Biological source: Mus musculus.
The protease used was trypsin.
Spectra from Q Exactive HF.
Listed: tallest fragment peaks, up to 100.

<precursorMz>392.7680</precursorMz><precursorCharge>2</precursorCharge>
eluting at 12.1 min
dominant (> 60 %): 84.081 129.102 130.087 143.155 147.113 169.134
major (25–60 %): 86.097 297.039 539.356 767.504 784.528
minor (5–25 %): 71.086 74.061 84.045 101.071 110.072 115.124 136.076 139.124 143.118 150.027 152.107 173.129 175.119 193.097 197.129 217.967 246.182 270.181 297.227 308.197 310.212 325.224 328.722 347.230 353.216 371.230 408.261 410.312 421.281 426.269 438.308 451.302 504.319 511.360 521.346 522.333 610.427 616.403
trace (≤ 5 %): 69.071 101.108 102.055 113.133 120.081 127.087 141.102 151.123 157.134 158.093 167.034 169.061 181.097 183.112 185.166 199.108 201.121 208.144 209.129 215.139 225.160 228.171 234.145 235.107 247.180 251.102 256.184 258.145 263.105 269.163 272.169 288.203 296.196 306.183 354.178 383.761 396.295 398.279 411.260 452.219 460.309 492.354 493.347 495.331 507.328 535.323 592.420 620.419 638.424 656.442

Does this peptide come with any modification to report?
None.

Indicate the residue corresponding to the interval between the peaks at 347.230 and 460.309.
The residue mass of leucine or isoleucine (L/I) is 113.084, which matches the gap of 113.079.

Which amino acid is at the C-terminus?
K = lysine.

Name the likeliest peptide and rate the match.
KVPILSK
Confidence in the match: highly likely

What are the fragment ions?
84.081	imm K-NH3
86.097	imm L/I
101.108	a_1
129.102	y_1-H2O
130.087	y_1-NH3
147.113	y_1
228.171	b_2
234.145	y_2
270.181	y_5-H2O++
297.227	a_3
308.197	b_3-NH3
310.212	internal VPI
325.224	b_3
328.722	y_6++
347.230	y_3
383.761	precursor-H2O++
410.312	a_4
411.260	internal PILS
421.281	b_4-NH3
438.308	b_4
460.309	y_4
539.356	y_5-H2O
610.427	a_6
620.419	b_6-H2O
638.424	b_6
656.442	y_6
784.528	precursor

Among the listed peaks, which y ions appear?
y1, y2, y3, y4 and y6.